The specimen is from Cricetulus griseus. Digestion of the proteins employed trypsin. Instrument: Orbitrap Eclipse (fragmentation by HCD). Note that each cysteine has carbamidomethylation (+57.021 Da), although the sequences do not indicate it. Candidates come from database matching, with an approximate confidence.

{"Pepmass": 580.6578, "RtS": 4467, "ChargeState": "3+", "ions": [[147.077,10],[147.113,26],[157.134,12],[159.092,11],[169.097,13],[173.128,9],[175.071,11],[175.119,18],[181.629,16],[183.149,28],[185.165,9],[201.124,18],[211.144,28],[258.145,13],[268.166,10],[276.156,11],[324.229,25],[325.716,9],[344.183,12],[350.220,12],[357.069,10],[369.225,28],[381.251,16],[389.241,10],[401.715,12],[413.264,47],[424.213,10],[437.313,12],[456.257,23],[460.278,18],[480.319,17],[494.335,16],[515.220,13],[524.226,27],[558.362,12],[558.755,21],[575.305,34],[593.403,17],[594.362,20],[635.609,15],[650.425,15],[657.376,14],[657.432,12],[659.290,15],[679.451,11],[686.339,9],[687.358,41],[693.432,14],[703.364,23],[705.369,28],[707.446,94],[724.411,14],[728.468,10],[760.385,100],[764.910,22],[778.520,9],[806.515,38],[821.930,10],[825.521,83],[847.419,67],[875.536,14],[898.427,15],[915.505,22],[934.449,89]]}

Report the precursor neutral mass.
The neutral mass is 1738.952 Da, from (m/z − 1.00728) × 3.

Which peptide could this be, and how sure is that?
IPIIGVGGVSSGQDALEK (very high, 98%)

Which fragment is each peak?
{"147.113": "y1", "276.156": "y2", "389.241": "y3", "460.278": "y4", "575.305": "y5", "703.364": "y6", "760.385": "y7", "847.419": "y8", "424.213": "y8++", "934.449": "y9", "211.144": "b2", "324.229": "b3", "437.313": "b4", "494.335": "b5", "593.403": "b6", "650.425": "b7", "707.446": "b8", "806.515": "b9", "258.145": "y2-H2O", "686.339": "y6-NH3", "875.536": "b10-H2O", "183.149": "a2", "679.451": "a8", "778.520": "a9", "147.077": "int(SS-CO)", "175.071": "int(SS)", "381.251": "int(PIIG)", "480.319": "int(PIIGV)"}
Likely co-fragmented peptide: VHLPNGSPIPAVLLANK (3+), giving b3 350.220, y5 558.362, y6 657.432, b7 705.369, y7 728.468, y8 825.521, b9 915.505